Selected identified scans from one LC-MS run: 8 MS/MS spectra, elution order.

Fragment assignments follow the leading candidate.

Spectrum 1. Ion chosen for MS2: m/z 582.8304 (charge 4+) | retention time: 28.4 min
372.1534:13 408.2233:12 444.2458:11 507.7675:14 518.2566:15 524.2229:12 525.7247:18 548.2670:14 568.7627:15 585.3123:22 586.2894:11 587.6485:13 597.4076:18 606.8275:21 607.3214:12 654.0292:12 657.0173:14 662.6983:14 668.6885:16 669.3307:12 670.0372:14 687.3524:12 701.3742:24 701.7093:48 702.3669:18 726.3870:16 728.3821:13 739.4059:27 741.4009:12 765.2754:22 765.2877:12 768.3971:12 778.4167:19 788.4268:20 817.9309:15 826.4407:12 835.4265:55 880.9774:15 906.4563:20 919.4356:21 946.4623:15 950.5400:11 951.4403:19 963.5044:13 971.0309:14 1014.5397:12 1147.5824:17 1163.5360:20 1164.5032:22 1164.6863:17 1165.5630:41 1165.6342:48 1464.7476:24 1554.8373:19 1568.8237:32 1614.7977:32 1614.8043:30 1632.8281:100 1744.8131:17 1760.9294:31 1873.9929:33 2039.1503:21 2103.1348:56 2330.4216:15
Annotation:
y6 778.4167
y12 1464.7476
y13^2+ 768.3971
y14 1632.8281
y15 1760.9294
y15^2+ 880.9774
y15^3+ 587.6485
y16 1873.9929
y18^3+ 701.3742
y14-H2O 1614.8043
y18^3+ isotope 701.7093
Putative peptide: LIVEIKPAKSDNLEKEM[Oxidation]VQK, probability 90%
Modified residues: oxidation on M17; Theoretical neutral mass: 2327.2770 Da; Bonds covered: 7 of 19

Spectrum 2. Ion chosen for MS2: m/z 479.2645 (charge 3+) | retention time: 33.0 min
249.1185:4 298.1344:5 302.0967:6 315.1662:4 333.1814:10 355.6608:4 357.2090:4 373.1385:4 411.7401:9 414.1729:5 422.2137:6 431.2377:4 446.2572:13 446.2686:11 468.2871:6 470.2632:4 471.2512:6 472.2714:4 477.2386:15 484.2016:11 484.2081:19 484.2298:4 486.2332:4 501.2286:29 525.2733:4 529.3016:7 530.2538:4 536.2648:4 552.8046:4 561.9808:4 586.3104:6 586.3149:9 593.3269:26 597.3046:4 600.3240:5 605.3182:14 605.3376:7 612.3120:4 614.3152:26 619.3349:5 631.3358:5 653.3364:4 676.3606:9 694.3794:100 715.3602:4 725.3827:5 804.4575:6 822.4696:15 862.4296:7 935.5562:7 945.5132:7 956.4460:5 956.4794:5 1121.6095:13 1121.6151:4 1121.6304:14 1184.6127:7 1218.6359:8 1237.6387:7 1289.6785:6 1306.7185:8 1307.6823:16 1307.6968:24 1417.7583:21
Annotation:
y3 333.1814
y4 446.2572
y5 593.3269
y6 694.3794
y7 822.4696
y7^2+ 411.7401
y8 935.5562
y8^2+ 468.2871
y10 1121.6151
y12 1307.6823
b3 315.1662
b5 501.2286
b6 614.3152
b11 1218.6359
b12 1289.6785
y6-H2O 676.3606
y7-H2O 804.4575
y10-NH3^2+ 552.8046
b3-NH3 298.1344
b5-NH3 484.2016
b7-NH3 725.3827
a6 586.3149
internal DAD 302.0967
Putative peptide: KADADLKTFLDAK, probability 99%
Modified residues: none; Theoretical neutral mass: 1434.7718 Da; Bonds covered: 10 of 12; From protein: OmpH family outer membrane protein (D1631_04805, A0A3M7LE65)

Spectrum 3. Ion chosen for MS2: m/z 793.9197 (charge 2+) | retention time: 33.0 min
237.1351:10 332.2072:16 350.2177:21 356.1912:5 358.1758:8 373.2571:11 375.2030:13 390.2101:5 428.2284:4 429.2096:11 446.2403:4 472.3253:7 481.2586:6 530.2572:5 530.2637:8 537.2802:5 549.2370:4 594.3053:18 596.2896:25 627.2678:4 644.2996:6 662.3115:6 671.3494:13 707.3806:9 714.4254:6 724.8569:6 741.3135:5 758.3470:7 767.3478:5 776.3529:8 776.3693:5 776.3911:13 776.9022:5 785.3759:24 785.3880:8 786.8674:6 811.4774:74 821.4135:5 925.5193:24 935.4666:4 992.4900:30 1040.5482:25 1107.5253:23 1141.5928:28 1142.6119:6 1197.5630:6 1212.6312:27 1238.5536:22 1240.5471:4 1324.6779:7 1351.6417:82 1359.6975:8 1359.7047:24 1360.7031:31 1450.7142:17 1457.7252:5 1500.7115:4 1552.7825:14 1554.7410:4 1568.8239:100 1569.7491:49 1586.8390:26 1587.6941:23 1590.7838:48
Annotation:
y3 373.2571
y4 472.3253
y6 714.4254
y7 811.4774
y8 925.5193
y9 1040.5482
y10 1141.5928
y11 1212.6312
y12 1359.7047
b3 375.2030
b4 446.2403
b6 662.3115
b7 776.3529
y12-H2O^2+ 671.3494
b3-NH3 358.1758
b4-H2O 428.2284
b4-NH3 429.2096
b5-NH3 530.2637
b6-H2O 644.2996
b7-H2O 758.3470
b11-NH3 1197.5630
y12 isotope 1360.7031
Putative peptide: QVFATDNPNQVVVR, probability 99%
Modified residues: none; Theoretical neutral mass: 1585.8213 Da; Bonds covered: 9 of 13; From protein: Phosphoribosylaminoimidazole-succinocarboxamide synthase (purC, A0A3M7TIC6)
Probably mixed in: HVIMDGNNLGFTGGR (2+), giving b2 237.1351, b3 350.2177, y4 390.2101, b4 481.2586, y5 537.2802, b5 596.2896, y7 707.3806, b7 767.3478, y9 935.4666, y10 992.4900, y12 1238.5536, y13 1351.6417, y14 1450.7142

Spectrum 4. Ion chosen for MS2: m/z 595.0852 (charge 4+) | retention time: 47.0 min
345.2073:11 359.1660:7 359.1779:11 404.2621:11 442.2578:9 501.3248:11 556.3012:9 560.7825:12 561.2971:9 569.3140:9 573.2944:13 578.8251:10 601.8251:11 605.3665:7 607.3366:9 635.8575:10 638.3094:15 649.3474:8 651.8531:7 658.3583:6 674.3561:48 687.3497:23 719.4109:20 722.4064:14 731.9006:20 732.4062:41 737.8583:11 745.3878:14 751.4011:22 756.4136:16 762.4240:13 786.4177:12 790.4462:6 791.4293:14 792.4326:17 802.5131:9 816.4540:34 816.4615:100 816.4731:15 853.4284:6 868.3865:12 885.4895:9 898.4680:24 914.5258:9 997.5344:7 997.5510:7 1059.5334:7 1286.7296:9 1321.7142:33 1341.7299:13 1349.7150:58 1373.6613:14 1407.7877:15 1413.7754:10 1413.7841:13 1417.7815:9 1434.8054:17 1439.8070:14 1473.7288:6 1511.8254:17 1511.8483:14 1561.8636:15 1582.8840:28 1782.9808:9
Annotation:
y5 605.3665
y6 719.4109
y7 816.4615
b3 404.2621
b6 745.3878
b10^2+ 601.8251
b11 1349.7150
b12^2+ 731.9006
b13 1561.8636
a11 1321.7142
Putative peptide: FKKPEDKESLFLVPNFLPTK, probability 99%
Modified residues: none; Theoretical neutral mass: 2376.3093 Da; Bonds covered: 8 of 19

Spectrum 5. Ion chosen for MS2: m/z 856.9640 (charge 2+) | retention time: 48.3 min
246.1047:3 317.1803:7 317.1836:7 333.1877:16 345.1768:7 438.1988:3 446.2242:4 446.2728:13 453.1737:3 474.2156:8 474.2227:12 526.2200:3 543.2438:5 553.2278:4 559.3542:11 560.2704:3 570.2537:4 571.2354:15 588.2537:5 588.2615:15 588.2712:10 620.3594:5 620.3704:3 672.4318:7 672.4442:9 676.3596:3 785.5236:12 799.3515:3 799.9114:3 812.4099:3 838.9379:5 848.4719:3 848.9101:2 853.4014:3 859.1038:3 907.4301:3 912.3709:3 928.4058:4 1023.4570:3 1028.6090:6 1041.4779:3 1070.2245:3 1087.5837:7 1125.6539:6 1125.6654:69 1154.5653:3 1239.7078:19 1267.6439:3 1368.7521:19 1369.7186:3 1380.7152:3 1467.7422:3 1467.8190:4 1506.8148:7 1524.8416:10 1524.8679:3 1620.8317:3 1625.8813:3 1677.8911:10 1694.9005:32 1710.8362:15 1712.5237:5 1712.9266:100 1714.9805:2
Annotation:
y3 333.1877
y4 446.2728
y5 559.3542
y6 672.4442
y7 785.5236
y9 1028.6090
y10 1125.6654
y11 1239.7078
y11^2+ 620.3594
y12 1368.7521
y13 1467.8190
y14 1524.8416
y15 1625.8813
b3 246.1047
b4 345.1768
b5 474.2227
b6 588.2615
b8 799.3515
b9 928.4058
b10 1041.4779
b11 1154.5653
b12 1267.6439
b13 1380.7152
y12-NH3^2+ 676.3596
y14-H2O 1506.8148
b6-H2O 570.2537
b6-NH3 571.2354
b10-H2O 1023.4570
a4 317.1803
a5 446.2242
a6 560.2704
prec 1712.9266
Putative peptide: STGVENPNEILLLASR, probability 99%
Modified residues: none; Theoretical neutral mass: 1711.9105 Da; Bonds covered: 13 of 15; From protein: Thymidine kinase (tdk, A0A3M7TC34)

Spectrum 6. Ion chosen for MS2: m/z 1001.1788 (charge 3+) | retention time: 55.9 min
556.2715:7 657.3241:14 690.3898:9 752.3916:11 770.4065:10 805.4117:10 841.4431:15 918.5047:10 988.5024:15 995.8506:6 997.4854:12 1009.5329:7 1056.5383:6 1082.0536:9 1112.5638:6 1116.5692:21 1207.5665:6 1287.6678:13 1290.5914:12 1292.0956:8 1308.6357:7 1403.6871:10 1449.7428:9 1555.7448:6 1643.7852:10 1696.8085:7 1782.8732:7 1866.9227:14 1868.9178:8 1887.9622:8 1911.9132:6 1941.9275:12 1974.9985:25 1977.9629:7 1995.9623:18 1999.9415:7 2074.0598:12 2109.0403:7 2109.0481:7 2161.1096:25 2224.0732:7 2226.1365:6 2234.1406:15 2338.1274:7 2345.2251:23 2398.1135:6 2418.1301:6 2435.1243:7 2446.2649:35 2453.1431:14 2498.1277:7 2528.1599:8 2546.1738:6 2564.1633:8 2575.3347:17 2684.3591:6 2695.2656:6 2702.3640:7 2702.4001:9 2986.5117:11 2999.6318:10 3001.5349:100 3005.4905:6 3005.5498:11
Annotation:
y17 1887.9622
y18 1974.9985
y19 2074.0598
y20 2161.1096
y21^2+ 1116.5692
y22 2345.2251
y23 2446.2649
y24^2+ 1287.6678
y25 2702.3640
b5 556.2715
b6 657.3241
b7 770.4065
b8 841.4431
b21 2226.1365
y25-H2O 2684.3591
b7-H2O 752.3916
b10-H2O 1009.5329
prec 3001.5349
Putative peptide: DALQQTLASVSFSNPIAMTHLAETAEKK, probability 90%
Modified residues: none; Theoretical neutral mass: 3000.5226 Da; Bonds covered: 10 of 27; From protein: Uncharacterized protein (D1632_04940, A0A3M7LCN5)

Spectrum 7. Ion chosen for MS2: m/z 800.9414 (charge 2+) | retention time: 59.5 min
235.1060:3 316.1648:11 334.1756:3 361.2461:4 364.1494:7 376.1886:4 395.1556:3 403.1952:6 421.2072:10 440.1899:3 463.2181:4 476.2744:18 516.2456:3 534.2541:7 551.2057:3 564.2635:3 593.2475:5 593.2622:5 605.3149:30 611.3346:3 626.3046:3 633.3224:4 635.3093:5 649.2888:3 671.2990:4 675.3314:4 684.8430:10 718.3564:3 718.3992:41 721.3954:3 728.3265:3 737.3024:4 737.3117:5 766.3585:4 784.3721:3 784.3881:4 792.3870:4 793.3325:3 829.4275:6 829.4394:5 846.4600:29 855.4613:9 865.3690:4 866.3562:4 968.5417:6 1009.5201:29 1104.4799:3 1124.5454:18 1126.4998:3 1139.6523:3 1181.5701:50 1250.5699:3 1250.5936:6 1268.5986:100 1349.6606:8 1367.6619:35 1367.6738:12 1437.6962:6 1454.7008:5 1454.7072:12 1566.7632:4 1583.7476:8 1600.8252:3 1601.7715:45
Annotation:
y3 361.2461
y5 611.3346
y7 855.4613
y8 968.5417
b3 364.1494
b4 463.2181
b5 534.2541
b6 633.3224
b5-H2O 516.2456
Putative peptide: TFDVAVIPFYSTLK, probability 90%
Modified residues: none; Theoretical neutral mass: 1599.8548 Da; Bonds covered: 7 of 13

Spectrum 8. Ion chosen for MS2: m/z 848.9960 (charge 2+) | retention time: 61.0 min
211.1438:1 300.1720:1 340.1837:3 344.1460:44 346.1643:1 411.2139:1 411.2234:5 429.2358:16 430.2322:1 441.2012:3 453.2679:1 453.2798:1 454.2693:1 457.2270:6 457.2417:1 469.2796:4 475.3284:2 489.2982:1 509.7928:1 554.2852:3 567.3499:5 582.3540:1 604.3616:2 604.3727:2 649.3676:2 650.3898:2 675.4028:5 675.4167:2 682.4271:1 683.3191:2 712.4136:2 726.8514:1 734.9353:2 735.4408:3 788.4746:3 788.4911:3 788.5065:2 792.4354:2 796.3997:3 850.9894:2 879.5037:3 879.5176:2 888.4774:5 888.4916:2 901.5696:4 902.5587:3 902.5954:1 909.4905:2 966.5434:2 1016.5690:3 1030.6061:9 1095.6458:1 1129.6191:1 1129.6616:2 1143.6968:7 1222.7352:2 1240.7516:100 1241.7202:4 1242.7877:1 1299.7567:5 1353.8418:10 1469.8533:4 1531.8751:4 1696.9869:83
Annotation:
y4 475.3284
y5 604.3616
y6 675.4028
y7 788.4911
y8 901.5696
y9 1030.6061
y10 1143.6968
y11 1240.7516
y12 1353.8418
y13^2+ 734.9353
y14^2+ 792.4354
b3 344.1460
b4 457.2270
b5 554.2852
b7 796.3997
b8 909.4905
y11-H2O 1222.7352
b6-H2O 649.3676
a4 429.2358
internal IP 211.1438
internal PLE 340.1837
internal IPLE 453.2679
y13^2+ isotope 735.4408
Putative peptide: IDDIPLELIAEISKK, probability 99%
Modified residues: none; Theoretical neutral mass: 1695.9659 Da; Bonds covered: 11 of 14; From protein: DUF1801 domain-containing protein (D1632_00045, A0A3M7LF43)

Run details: Sample species: Chryseobacterium nematophagum. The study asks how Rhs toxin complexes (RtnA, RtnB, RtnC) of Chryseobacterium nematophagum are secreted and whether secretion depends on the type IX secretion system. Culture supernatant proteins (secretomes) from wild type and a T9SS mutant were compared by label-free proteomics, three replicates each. Conditions of this sample: material: culture supernatant (secreted proteins); time: overnight culture; extract: TCA precipitation. Digestion was done with trypsin. Spectra were acquired on timsTOF HT.